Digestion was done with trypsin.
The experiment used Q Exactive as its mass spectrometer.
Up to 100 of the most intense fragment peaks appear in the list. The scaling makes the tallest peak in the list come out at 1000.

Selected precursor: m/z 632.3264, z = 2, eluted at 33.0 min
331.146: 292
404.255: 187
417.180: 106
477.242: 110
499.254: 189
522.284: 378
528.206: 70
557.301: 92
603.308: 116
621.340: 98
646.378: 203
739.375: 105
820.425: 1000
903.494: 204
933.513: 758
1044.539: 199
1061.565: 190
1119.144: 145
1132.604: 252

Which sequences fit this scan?
MAQLC(+71.04)ELTGVK - very likely

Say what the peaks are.
b3 (331.146) | y4 (404.255) | int LC(+71.04)E (417.180) | y9-H2O++ (522.284) | y6 (646.378) | y7 (820.425) | y8 (933.513) | y9-NH3 (1044.539) | y9 (1061.565) | y10 (1132.604)

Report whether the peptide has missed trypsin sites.
Missed sites: 0.

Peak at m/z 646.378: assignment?
The peak at m/z 646.378 is y6: the last 6 residues (ELTGVK), charge 1+.

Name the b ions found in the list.
b3.

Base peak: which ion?
m/z 820.425, ion y7, the last 7 residues (CELTGVK), charge 1+.